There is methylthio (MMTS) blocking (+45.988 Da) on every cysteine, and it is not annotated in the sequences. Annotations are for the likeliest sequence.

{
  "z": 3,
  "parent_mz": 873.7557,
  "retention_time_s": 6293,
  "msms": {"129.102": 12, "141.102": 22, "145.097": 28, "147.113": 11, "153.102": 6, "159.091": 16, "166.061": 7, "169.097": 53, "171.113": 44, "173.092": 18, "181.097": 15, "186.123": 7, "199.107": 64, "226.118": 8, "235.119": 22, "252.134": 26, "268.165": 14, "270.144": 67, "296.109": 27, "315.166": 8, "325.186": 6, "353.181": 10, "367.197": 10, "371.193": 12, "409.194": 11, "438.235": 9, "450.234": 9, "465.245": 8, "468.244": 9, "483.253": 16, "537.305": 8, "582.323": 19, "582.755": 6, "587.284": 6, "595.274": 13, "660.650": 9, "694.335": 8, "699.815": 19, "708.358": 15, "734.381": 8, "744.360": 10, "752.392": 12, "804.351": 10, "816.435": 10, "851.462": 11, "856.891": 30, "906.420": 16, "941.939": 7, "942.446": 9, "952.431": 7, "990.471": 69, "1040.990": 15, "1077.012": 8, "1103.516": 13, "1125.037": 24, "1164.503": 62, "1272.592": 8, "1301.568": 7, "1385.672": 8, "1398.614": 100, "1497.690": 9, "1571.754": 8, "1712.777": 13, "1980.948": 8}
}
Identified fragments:
  147.113 y1
  296.109 y2
  409.194 y3
  595.274 y4
  708.358 y5
  952.431 y7
  1164.503 y9
  582.755 y9²⁺
  1301.568 y10
  1398.614 y11
  699.815 y11²⁺
  1497.690 y12
  1712.777 y15
  856.891 y15²⁺
  906.420 y16²⁺
  941.939 y17²⁺
  990.471 y18²⁺
  1040.990 y19²⁺
  1125.037 y21²⁺
  173.092 b2
  270.144 b3
  371.193 b4
  468.244 b5
  129.102 y1-H2O
  252.134 b3-H2O
  353.181 b4-H2O
  450.234 b5-H2O
  145.097 a2
  141.102 int AP-CO
  169.097 int AP
  171.113 int AV
  181.097 int PT-H2O
  199.107 int PT
  235.119 int PH
  268.165 int PAV
  315.166 int AVGS
  325.186 int PAVG
  367.197 int APTP
  438.235 int PATPA
  483.253 int PAVGSA
  537.305 int PATPAV
  159.091 immonium W
  942.446 y17²⁺ iso1
Call: TAPTPATPAVGSAVPHPDEDIWICK
How sure: confident
Elemental formula: C116H179N29O36S2; Calculated mass: 2618.2509 Da; Explained intensity: 83%; Bond coverage: 19 of 24; Order taken from the database: T1-A2, G11-A13, P17-D18, E19-D20

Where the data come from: Biological source: Marchantia polymorpha. Enzyme used for proteolysis: trypsin. Spectra from Orbitrap Exploris 480, fragmentation method HCD.